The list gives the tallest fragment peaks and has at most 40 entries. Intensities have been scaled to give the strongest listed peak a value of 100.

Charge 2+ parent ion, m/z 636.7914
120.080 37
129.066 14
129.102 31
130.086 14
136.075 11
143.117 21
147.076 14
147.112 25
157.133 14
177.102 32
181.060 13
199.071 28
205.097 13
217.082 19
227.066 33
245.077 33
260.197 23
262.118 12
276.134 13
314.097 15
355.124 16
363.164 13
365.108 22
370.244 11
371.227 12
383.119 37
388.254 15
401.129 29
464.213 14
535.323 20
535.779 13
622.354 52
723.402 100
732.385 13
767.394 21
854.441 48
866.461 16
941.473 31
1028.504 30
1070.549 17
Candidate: EDSSMTSFQIK
Match probability: 0.99
Modifications: none | Formula: C53H85N13O21S | Calculated monoisotopic mass: 1271.5704 Da | Precursor error: -1.7 ppm | Bond coverage: 9 of 10 | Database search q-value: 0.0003 | Order not fixed by the main ion series: E1-D2
Fragment ions:
120.080	imm. F
129.102	y1-H2O
130.086	y1-NH3
147.112	y1
217.082	a2
227.066	b2-H2O
245.077	b2
260.197	y2
276.134	internal-FQ
314.097	b3-H2O
363.164	internal-SFQ
370.244	y3-H2O
371.227	y3-NH3
388.254	y3
401.129	b4-H2O
464.213	internal-TSFQ
535.323	y4
622.354	y5
723.402	y6
854.441	y7
941.473	y8
1028.504	y9

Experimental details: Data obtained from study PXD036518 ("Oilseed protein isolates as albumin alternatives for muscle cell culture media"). Protease for the digest: trypsin. MS instrument: Orbitrap Exploris 480 | fragmentation: HCD.